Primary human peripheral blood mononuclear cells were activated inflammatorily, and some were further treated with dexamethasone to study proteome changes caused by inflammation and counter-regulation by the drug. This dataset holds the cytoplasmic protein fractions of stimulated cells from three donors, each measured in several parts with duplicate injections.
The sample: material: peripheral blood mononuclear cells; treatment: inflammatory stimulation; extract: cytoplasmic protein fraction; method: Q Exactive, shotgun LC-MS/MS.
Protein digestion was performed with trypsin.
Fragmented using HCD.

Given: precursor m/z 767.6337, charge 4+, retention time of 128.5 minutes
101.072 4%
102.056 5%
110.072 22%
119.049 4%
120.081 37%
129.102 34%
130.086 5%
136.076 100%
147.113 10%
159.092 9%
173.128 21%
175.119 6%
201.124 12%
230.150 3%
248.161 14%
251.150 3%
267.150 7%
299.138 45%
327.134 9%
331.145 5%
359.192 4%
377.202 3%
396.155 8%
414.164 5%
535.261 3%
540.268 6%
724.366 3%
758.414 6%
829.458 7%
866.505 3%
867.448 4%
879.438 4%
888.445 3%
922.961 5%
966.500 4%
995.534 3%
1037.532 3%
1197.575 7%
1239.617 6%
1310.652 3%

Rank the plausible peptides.
YYSIASSSKVHPNSVHIC[Carbamidomethyl]AVVVEYETK (99%)

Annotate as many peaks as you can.
147.113 is y1 | 248.161 is y2 | 377.202 is y3 | 540.268 is y4 | 867.448 is y7 | 966.500 is y8 | 1037.532 is y9 | 1197.575 is y10 | 1310.652 is y11 | 724.366 is y12 2+ | 922.961 is y16 2+ | 327.134 is b2 | 414.164 is b3 | 879.438 is b16 2+ | 129.102 is y1-H2O | 130.086 is y1-NH3 | 230.150 is y2-H2O | 359.192 is y3-H2O | 396.155 is b3-H2O | 535.261 is b10-NH3 2+ | 299.138 is a2 | 173.128 is SI-CO internal | 201.124 is SI internal | 251.150 is HI internal | 331.145 is C[Carbamidomethyl]AV internal | 102.056 is Imm-E | 110.072 is Imm-H | 136.076 is Imm-Y

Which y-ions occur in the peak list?
y1, y2, y3, y4, y7, y8, y9, y10, y11, y12 and y16.